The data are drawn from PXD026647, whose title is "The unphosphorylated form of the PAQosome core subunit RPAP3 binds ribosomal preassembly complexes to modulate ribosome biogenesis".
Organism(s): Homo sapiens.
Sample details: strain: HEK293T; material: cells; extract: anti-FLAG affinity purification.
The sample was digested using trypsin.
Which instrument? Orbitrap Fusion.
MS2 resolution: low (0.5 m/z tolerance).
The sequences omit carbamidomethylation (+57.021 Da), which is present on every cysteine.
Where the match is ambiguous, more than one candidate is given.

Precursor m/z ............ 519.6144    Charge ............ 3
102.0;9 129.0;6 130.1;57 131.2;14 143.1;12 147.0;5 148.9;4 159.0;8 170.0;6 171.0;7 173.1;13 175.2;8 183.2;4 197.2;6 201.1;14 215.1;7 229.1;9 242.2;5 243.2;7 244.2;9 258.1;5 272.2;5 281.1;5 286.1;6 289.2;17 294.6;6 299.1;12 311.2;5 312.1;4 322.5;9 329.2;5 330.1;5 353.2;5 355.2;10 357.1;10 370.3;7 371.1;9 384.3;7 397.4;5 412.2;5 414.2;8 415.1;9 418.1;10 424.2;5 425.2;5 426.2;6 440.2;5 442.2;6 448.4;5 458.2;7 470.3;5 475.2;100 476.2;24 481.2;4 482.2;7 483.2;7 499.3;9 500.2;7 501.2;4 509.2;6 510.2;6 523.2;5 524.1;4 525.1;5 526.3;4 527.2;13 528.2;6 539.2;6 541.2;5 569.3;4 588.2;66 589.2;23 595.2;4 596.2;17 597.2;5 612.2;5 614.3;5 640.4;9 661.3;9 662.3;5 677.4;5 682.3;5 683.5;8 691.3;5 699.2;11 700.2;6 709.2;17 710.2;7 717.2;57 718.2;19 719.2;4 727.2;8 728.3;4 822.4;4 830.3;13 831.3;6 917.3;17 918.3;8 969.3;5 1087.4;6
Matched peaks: 475.2 is y4; 588.2 is y5; 717.2 is y6; 476.2 is y4 isotope; 589.2 is y5 isotope; 718.2 is y6 isotope; 289.2 is y2; 917.3 is y8; 201.1 is a2; 527.2 is b6; 830.3 is y7; 699.2 is y6-H2O; 418.1 is y3; 357.1 is b4; 355.2 is b8-H2O++; 640.4 is b7; 229.1 is b2; 918.3 is y8 isotope; 727.2 is b8; 509.2 is b6-H2O; 286.1 is b3; 528.2 is b6 isotope; 831.3 is y7 isotope; 470.3 is b5; 258.1 is a3; 728.3 is b8 isotope; 822.4 is b9-H2O
Peptide call: LDGALGLSLEIGENR [99%]
Mods: none; Precursor error: +0.5 ppm; Bond coverage: 12 of 14; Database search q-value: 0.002; From protein: PIH1 domain-containing protein 1 (PIH1D1, Q9NWS0); Location: 229-243; Species: Homo sapiens; Neutral mass: 1555.821 Da